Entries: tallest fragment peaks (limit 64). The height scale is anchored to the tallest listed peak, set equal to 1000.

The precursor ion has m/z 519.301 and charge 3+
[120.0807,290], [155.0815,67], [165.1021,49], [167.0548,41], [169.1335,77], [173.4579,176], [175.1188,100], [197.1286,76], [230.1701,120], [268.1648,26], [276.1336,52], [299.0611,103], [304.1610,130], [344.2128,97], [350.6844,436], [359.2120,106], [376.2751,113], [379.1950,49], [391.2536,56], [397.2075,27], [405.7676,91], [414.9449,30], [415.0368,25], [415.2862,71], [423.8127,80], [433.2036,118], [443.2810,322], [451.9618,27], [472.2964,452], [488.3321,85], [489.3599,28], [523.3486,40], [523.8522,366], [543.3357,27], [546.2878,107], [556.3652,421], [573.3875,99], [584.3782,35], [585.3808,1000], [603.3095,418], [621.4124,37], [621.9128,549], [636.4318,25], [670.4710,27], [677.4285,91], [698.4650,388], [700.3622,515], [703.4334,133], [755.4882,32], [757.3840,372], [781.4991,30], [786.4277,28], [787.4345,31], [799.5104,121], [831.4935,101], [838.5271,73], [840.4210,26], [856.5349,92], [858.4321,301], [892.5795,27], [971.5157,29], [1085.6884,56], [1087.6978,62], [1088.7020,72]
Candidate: (+229.16)-ELLLTGPGLEER (very high)
PTMs: a TMT 6/10/11-plex tag on the N-terminus
Formula: C66[13C]4H119N16[15N]O22
Cleavages seen: 11 of 11
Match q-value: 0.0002
Protein match: Leucine-rich repeat-containing protein 47 (LRRC47, Q8N1G4)
Taxon: Homo sapiens
Neutral mass: 1554.881 Da
Residues whose order the peaks leave open: none
Fragment matches:
[120.0807,290] "?", [155.0815,67] "int. GP", [165.1021,49] "?", [167.0548,41] "?", [169.1335,77] "?", [173.4579,176] "?", [175.1188,100] "y1+", [197.1286,76] "?", [230.1701,120] "tag ion", [268.1648,26] "int. PGL", [276.1336,52] "?", [299.0611,103] "?", [304.1610,130] "y2+", [344.2128,97] "?", [350.6844,436] "y6++", [359.2120,106] "b1+", [376.2751,113] "?", [379.1950,49] "y7++", [391.2536,56] "?", [397.2075,27] "int. PGLE", [405.7676,91] "?", [414.9449,30] "?", [415.0368,25] "?", [415.2862,71] "?", [423.8127,80] "?", [433.2036,118] "y3+", [443.2810,322] "?", [451.9618,27] "?", [472.2964,452] "b2+", [488.3321,85] "?", [489.3599,28] "?", [523.3486,40] "?", [523.8522,366] "?", [543.3357,27] "?", [546.2878,107] "y4+", [556.3652,421] "?", [573.3875,99] "?", [584.3782,35] "?", [585.3808,1000] "b3+", [603.3095,418] "y5+", [621.4124,37] "?", [621.9128,549] "?", [636.4318,25] "?", [670.4710,27] "a4+", [677.4285,91] "?", [698.4650,388] "b4+", [700.3622,515] "y6+", [703.4334,133] "?", [755.4882,32] "?", [757.3840,372] "y7+", [781.4991,30] "b5-H2O+", [786.4277,28] "?", [787.4345,31] "?", [799.5104,121] "b5+", [831.4935,101] "?", [838.5271,73] "b6-H2O+", [840.4210,26] "y8-H2O+", [856.5349,92] "b6+", [858.4321,301] "y8+", [892.5795,27] "?", [971.5157,29] "y9+", [1085.6884,56] "?", [1087.6978,62] "?", [1088.7020,72] "?"

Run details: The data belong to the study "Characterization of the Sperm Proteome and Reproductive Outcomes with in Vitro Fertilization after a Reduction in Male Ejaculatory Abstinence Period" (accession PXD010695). Source organism: Homo sapiens. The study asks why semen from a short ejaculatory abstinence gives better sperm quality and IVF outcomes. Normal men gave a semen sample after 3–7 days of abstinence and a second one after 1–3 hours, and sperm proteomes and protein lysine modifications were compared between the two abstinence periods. Recorded for this sample: material: sperm from semen; clinical group: normal. Enzyme used for proteolysis: trypsin. The mass spectrometer used was Orbitrap Fusion, with HCD as the fragmentation method.